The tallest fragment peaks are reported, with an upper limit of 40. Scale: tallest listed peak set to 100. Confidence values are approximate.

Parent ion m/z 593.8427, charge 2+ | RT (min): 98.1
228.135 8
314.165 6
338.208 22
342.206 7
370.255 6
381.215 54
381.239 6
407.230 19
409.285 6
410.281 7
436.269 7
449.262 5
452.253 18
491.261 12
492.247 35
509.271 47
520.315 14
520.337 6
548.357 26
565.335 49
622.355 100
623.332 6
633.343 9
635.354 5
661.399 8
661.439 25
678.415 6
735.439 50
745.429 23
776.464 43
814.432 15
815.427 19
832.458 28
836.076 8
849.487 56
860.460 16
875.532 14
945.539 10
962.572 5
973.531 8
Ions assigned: {"y5": 622.36, "y7": 849.49, "y3": 381.22, "y6": 735.44, "b5": 565.34, "y4": 509.27, "y4-NH3": 492.25, "y7-NH3": 832.46, "b3": 338.21, "b4": 452.25, "y4-H2O": 491.26, "y8-NH3": 945.54, "b6-NH3": 661.40, "internal LN": 228.14, "b6": 678.42, "y8": 962.57}
Rank 1: [Gln->pyro-Glu]-QLLNLLQSFK, probability 50% or [Gln->pyro-Glu]-QLLNLIQSFK, probability 50%
I/L variants: identical fragment masses.

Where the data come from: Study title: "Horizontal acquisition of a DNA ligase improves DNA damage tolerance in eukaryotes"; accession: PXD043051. The sample was obtained from Adineta vaga. Recorded for this sample: material: whole animal soluble protein extract. The peptides come from proteins digested with trypsin. Spectrometer: timsTOF Pro.